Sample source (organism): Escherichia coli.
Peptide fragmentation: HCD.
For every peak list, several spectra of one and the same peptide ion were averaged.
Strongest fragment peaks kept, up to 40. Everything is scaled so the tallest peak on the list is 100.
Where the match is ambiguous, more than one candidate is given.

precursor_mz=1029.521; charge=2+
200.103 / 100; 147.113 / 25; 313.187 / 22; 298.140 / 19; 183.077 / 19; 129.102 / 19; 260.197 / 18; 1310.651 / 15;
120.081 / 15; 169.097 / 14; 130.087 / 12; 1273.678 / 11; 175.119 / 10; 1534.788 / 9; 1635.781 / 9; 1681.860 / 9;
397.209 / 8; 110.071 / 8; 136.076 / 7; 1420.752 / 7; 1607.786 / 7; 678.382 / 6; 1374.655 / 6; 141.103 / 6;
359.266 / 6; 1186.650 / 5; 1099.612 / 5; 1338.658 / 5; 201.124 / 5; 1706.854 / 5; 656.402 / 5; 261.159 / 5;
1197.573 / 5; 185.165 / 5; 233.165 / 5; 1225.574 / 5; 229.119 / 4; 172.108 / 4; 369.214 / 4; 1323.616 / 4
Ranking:
* AQIFNFSSGPAM(ox)LPAEVLK plus a sodium ion in place of a proton (+21.982 Da), site not determined (confidence 90%)
Protein match: Phosphoserine aminotransferase (serC, P23721)
Explained peaks: 147.113 [y1], 260.197 [y2], 359.266 [y3], 678.382 [y6], 200.103 [b2], 313.187 [b3], 129.102 [y1-18], 130.087 [y1-17], 1099.612 [y11-64], 1186.650 [y12-64], 1273.678 [y13-64], 1420.752 [y14-64], 1534.788 [y15-64], 1681.860 [y16-64], 183.077 [b2-17], 1635.781 [b16-64], 172.108 [a2], 141.103 [int. PA-28], 169.097 [int. PA], 233.165 [int. IF-28], 261.159 [int. IF], 120.081 [imm. F]